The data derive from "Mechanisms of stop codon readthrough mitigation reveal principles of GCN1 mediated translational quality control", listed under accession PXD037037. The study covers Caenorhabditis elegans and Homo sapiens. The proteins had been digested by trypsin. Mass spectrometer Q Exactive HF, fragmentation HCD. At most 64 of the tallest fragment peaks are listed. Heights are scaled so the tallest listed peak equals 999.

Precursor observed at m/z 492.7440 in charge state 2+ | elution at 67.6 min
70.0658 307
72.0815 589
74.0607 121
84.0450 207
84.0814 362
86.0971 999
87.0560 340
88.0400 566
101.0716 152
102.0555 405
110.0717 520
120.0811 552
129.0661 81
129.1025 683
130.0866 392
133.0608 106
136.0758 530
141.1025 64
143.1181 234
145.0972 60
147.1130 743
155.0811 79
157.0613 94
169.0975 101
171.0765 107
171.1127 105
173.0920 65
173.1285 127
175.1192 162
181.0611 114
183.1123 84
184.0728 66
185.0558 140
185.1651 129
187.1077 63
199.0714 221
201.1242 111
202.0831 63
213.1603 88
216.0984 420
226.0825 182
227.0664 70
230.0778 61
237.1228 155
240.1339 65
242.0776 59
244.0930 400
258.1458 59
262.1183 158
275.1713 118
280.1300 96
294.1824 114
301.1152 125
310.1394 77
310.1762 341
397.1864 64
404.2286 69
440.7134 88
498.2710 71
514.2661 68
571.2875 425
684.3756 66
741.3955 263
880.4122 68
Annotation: 147.1130: y1 +K; 310.1762: y2 +Y; 514.2661: y4 +GF; 571.2875: y5 +G; 684.3756: y6 +I; 741.3955: y7 +G; 244.0930: b2 +NE; 301.1152: b3 +G; 129.1025: y1-H2O; 130.0866: y1-NH3; 226.0825: b2-H2O; 227.0664: b2-NH3; 87.0560: a1; 216.0984: a2; 143.1181: GI-CO internal; 171.1127: GI internal; 262.1183: GGF internal; 84.0450: immonium E-H2O; 84.0814: immonium K-NH3; 86.0971: immonium L/I; 102.0555: immonium E; 120.0811: immonium F; 136.0758: immonium Y
Proposed peptide: NEGIGGFYK
Estimated confidence: very strong, 99%
Other contenders: nothing close
Modifications: none; Error: +2.2 ppm; Cleavages seen: 6 of 8; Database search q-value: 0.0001; Protein: Mitochondrial 2-oxodicarboxylate carrier (slc-25a21, O62347); Residues: 54-62; Order not shown by the fragments: N1-E2, G6-F7